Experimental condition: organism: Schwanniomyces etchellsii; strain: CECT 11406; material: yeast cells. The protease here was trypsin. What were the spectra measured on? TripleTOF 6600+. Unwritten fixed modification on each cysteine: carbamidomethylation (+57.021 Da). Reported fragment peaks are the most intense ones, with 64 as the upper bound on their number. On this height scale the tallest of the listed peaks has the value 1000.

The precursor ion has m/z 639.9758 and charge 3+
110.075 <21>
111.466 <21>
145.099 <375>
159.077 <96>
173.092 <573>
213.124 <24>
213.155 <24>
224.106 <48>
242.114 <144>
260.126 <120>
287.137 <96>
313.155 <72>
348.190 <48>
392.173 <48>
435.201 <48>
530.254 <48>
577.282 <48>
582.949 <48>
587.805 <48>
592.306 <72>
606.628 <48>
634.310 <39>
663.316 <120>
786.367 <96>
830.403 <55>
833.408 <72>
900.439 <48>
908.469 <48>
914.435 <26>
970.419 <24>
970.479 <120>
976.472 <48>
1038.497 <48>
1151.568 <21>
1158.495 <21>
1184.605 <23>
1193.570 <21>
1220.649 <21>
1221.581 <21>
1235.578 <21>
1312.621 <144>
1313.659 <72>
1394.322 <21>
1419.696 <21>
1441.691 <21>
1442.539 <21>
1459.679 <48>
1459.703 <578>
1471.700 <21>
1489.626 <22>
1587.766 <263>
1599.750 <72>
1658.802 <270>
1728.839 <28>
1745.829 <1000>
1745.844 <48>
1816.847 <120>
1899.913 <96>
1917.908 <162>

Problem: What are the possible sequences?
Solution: TASAQFEGGVHGLHSYEK
Match confidence: 0.99

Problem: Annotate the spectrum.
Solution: 663.316 [y5], 833.408 [y7], 970.479 [y8], 592.306 [y11²⁺], 1312.621 [y12], 1459.703 [y13], 1587.766 [y14], 1658.802 [y15], 1745.829 [y16], 1816.847 [y17], 173.092 [b2], 260.126 [b3], 1441.691 [y13-H2O], 900.439 [y17-NH3²⁺], 242.114 [b3-H2O], 313.155 [b4-H2O], 145.099 [a2], 634.310 [precursor-NH3³⁺], 1917.908 [precursor], 159.077 [internal-AS], 287.137 [internal-SAQ]

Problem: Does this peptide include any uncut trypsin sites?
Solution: The peptide contains none.

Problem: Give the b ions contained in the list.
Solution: b2 and b3.

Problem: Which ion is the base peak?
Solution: At m/z 1745.829: y16, corresponding to the last 16 residues (SAQFEGGVHGLHSYEK), charge 1+.